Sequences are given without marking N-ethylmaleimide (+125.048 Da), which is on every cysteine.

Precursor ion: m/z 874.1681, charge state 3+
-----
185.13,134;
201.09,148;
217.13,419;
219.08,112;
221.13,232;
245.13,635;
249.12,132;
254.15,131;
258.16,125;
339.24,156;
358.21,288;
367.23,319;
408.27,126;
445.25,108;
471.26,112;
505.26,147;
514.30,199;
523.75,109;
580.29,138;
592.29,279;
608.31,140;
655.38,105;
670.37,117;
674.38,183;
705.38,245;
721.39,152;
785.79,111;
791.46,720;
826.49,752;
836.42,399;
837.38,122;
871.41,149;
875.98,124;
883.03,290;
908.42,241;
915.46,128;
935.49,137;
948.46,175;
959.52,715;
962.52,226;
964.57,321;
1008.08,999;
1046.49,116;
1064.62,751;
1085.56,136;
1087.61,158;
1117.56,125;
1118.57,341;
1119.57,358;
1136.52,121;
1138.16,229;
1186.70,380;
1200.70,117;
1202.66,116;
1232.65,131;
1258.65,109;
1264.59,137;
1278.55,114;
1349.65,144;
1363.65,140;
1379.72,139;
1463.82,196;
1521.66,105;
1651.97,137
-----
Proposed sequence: FTPFLSYLPQLLLKPTVGESTLR
Chance of being right: 90%
Modified residues: none
Molecular formula: C125H198N28O33
Calculated monoisotopic mass: 2619.4676 Da
Precursor mass error: +5.7 ppm
Explained intensity: 46%
Bonds covered: 10 of 22
From protein: LD45266p (Dmel\CG1575, Q9W3K4)
Protein positions: 523-545
Observed mass: 2619.482 Da
Annotation: 959.52 is y9; 1087.61 is y10; 1200.70 is y11; 1651.97 is y15; 826.49 is y15^2+; 883.03 is y16^2+; 964.57 is y17^2+; 1008.08 is y18^2+; 1064.62 is y19^2+; 1138.16 is y20^2+; 1186.70 is y21^2+; 791.46 is y21^3+; 249.12 is b2; 471.26 is y9-H2O^2+; 221.13 is a2; 339.24 is int LKP; 358.21 is int PFL; 445.25 is int PFLS; 608.31 is int PFLSY; 721.39 is int PFLSYL

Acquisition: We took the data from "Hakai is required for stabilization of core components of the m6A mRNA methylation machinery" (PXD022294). This sample is of Drosophila melanogaster origin. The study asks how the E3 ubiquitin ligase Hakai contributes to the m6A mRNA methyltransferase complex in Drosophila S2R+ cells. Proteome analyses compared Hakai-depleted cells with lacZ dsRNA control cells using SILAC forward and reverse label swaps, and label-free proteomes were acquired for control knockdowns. Sample conditions: strain: S2R+; material: cells; silac mix: Hakai knockdown (heavy) vs lacZ control knockdown (light), forward. The peptides come from proteins digested with trypsin. Fragmentation: HCD; instrument: Q Exactive Plus.